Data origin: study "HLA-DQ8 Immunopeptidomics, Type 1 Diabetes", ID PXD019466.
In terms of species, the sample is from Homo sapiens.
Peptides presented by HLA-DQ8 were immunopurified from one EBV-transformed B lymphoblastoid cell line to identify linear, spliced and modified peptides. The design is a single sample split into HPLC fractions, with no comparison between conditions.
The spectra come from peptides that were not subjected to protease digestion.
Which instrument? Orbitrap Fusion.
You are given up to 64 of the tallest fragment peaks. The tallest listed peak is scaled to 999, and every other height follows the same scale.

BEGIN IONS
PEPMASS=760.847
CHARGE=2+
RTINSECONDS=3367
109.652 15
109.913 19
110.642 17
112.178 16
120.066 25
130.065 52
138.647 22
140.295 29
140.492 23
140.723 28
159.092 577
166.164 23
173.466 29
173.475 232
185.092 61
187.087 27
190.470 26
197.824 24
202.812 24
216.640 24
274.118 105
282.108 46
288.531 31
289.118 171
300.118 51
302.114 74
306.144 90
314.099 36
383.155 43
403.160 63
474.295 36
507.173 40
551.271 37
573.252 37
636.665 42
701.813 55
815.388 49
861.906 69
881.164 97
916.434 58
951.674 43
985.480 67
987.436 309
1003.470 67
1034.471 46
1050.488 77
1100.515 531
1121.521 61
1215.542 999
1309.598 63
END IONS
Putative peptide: DPSTATREEIDWT [almost certain]
Modified residues: none | Theoretical neutral mass: 1519.6791 Da | Backbone bonds with an ion: 6 of 12 | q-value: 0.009 | Protein: Syntaxin-6 (STX6, O43752) | Organism: Homo sapiens | Neutral mass: 1519.679 Da
Assignments:
  120.07 y1
  159.09 imm W
  185.09 a2
  274.12 int(DW-CO)
  282.11 b3-H2O
  300.12 b3
  302.11 int(DW)
  306.14 y2
  383.16 b4-H2O
  403.16 y3-H2O
  573.25 b6
  987.44 b9
  1100.52 b10
  1215.54 b11